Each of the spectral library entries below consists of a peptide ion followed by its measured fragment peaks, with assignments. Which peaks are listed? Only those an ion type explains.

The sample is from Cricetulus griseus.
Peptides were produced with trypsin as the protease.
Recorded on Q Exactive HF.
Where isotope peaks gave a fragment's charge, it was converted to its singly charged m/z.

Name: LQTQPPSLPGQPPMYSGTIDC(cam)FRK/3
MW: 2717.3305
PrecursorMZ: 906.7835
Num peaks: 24
212.103 4 internal QT-H2O
225.123 6 b2-NH3
230.113 5 internal QT
242.150 23 b2
282.144 3 internal PPS
283.140 7 internal PGQ
325.187 7 b3-H2O
343.197 6 b3
395.228 11 internal PPSL
453.245 4 b4-H2O
610.312 12 y4
725.339 4 y5
996.493 6 y8
1083.525 10 y9
1246.588 6 y10
1474.679 9 y12
1554.711 5 y13-NH3
1571.735 86 y13
1681.777 3 y14-H2O
1836.844 4 y16-NH3
1853.869 28 y16
2053.983 4 y18
2230.082 6 y20-H2O
2248.090 100 y20
Probability: 99%

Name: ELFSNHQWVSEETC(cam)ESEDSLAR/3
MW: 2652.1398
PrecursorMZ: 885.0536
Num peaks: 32
159.091 10 imm(W)
175.119 19 y1
189.087 8 internal SE-CO
199.071 8 internal SE-H2O
215.139 24 a2
217.081 20 internal SE
243.134 11 b2
246.156 12 y2
262.087 12 internal TC(cam)
346.124 14 internal SEE
446.272 47 y4
561.300 29 y5
690.340 29 y6
710.323 8 b6-H2O
728.338 9 b6
777.373 100 y7
838.384 23 b7-H2O
856.392 24 b7
888.406 21 y8-H2O
906.415 68 y8
1014.485 15 a8
1024.458 27 b8-H2O
1042.473 30 b8
1066.446 62 y9
1123.526 39 b9-H2O
1141.543 46 b9
1167.493 58 y10
1210.563 13 b10-H2O
1278.525 10 y11-H2O
1296.540 12 y11
1339.604 15 b11-H2O
1512.609 24 y13
Probability: 99%

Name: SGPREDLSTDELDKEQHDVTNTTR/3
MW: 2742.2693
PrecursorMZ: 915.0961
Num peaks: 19
175.119 26 y1
592.302 24 y5
642.280 32 b6
691.371 56 y6
806.399 63 y7
909.426 74 parent-NH3^3
1053.505 26 y9-H2O
1058.475 61 b10
1071.516 55 y9
1187.513 38 b11
1200.554 55 y10
1234.571 24 b22^2
1300.598 25 b12
1328.654 100 y11
1415.626 93 b13
1443.679 27 y12
1556.772 22 y13
1654.750 35 b15-H2O
2151.968 25 b19
Probability: 99%